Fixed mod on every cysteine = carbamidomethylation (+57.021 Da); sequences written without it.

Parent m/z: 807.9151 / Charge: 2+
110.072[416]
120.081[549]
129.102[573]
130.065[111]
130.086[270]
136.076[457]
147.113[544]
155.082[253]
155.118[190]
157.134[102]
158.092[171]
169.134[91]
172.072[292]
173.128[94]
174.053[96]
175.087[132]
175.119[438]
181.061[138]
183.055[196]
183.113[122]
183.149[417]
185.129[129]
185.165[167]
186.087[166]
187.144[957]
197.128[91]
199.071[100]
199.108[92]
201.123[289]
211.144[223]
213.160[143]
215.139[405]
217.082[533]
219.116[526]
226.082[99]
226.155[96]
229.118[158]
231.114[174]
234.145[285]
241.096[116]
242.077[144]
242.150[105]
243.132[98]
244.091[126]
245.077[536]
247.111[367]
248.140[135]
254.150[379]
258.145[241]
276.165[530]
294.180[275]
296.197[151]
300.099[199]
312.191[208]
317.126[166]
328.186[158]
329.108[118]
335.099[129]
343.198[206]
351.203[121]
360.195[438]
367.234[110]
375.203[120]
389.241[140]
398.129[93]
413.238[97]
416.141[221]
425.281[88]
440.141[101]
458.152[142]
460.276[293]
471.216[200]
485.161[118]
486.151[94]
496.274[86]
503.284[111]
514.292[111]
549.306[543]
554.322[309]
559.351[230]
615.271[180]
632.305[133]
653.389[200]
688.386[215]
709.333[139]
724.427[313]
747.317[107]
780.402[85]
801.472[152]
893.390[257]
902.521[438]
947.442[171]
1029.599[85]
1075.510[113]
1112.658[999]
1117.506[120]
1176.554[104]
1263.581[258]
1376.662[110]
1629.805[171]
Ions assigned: 129.102 y1-H2O+; 130.086 y1-NH3+; 147.113 y1+; 217.082 a2+; 245.077 b2+; 258.145 y2-H2O+; 294.180 int(PIT-H2O); 312.191 int(PIT); 389.241 y3+; 398.129 b4-H2O+; 413.238 int(LEVA); 416.141 b4+; 460.276 y4+; 485.161 b5-H2O+; 486.151 b5-NH3+; 554.322 int(PITLE); 559.351 y5+; 653.389 int(PITLEV); 688.386 y6+; 801.472 y7+; 902.521 y8+; 1112.658 y10+
Ranked matches: {"DENGSPITLEVAIEK": "99%"}
Modifications: none
Formula: C69H115N17O27
Monoisotopic mass: 1613.8148 Da
Mass error: +0.5 ppm
Backbone bonds with an ion: 10 of 14
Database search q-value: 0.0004
Order not shown by the fragments: D1-E2, N3-G4, P6-I7, I13-E14

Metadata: Species in the dataset: Spodoptera frugiperda and Trichoplusia ni. Conditions of this sample: strain: Sf21; material: cells; extract: tryptic peptides, high pH reversed-phase prefractionated; method: MaxQuant Andromeda peak list, HCD FTMS. The protein sample was treated with trypsin for digestion. The peak lists were processed by MaxQuant, which moves fragments of known charge to their 1+ m/z.